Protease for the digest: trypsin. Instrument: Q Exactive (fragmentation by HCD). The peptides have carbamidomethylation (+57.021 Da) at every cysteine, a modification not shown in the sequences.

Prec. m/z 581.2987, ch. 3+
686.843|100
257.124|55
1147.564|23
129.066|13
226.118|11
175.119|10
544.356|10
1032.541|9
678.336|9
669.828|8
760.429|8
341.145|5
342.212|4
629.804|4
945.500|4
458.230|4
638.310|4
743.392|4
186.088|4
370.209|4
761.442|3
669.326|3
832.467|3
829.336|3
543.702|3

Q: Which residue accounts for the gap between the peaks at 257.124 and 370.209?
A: The observed gap, 113.085, agrees with the residue mass of leucine or isoleucine (L/I), 113.084.

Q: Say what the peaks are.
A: {"686.843": "y12 2+", "257.124": "b3", "1147.564": "y10", "129.066": "b2", "226.118": "int PQ", "175.119": "y1", "544.356": "y4", "1032.541": "y9", "678.336": "y12-NH3 2+", "760.429": "y6", "341.145": "int PQD", "342.212": "a4", "629.804": "y11-NH3 2+", "638.310": "y11 2+", "743.392": "y13 2+", "186.088": "int GQ", "370.209": "b4"}

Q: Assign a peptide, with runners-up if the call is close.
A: AGQIPQDSNATDQIKR
Match confidence: 99%
Other candidates: none

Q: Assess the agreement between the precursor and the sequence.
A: Against the calculated m/z of 581.2991, the error is -0.7 ppm.

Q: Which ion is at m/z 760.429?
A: m/z 760.429 is assigned as y6, that is, the last 6 residues (TDQIKR), charge 1+.

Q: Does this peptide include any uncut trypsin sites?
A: 1, C-terminal to K15.